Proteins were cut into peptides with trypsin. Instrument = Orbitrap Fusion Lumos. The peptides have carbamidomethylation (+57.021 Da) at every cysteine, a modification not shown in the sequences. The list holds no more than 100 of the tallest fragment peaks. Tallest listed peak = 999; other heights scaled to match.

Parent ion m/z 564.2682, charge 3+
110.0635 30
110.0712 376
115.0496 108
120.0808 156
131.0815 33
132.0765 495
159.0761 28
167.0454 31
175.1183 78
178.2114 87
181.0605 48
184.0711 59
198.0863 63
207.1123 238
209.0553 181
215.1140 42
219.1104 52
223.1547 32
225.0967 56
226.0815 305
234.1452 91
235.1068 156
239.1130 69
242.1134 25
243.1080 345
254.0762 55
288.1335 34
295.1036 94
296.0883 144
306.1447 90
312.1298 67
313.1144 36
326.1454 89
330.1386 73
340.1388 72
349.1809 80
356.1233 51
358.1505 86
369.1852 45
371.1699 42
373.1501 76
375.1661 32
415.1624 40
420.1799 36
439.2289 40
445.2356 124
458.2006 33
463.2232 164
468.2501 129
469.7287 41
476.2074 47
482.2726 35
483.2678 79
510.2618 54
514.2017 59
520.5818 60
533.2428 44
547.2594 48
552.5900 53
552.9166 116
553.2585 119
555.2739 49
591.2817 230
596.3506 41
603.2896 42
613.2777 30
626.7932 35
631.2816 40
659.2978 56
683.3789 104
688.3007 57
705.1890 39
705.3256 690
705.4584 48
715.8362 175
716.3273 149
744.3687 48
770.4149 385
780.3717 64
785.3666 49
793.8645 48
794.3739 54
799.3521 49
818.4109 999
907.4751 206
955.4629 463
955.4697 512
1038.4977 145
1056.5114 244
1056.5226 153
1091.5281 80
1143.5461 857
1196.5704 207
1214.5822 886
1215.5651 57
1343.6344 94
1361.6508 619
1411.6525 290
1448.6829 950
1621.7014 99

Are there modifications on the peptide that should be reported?
No, none to report.

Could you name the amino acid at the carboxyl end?
R, arginine.

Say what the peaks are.
110.0712: immonium H, 120.0808: immonium F, 131.0815: internal AS-28, 159.0761: internal AS, 175.1183: y1, 207.1123: internal SF-28, 215.1140: a2, 219.1104: internal FA, 225.0967: b2-18, 226.0815: b2-17, 235.1068: internal SF, 239.1130: internal TH, 243.1080: b2, 288.1335: internal SFA-18, 306.1447: internal SFA, 312.1298: b3-18, 313.1144: b3-17, 326.1454: internal STH, 330.1386: b3, 349.1809: y3, 439.2289: internal STHL, 463.2232: y4, 469.7287: y8-17(2+), 591.2817: y5, 688.3007: y6-17, 705.3256: y6, 715.8362: y13-18(2+), 716.3273: y13-17(2+), 818.4109: y7, 955.4697: y8, 1038.4977: y9-18, 1056.5226: y9, 1143.5461: y10, 1196.5704: y11-18, 1214.5822: y11, 1343.6344: y12-18, 1361.6508: y12, 1448.6829: y13

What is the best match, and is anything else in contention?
{"NQSFASTHLNQNSSR": 0.99}

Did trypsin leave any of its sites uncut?
No missed cleavages.

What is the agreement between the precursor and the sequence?
With a calculated m/z of 564.2679, the error comes to +0.5 ppm.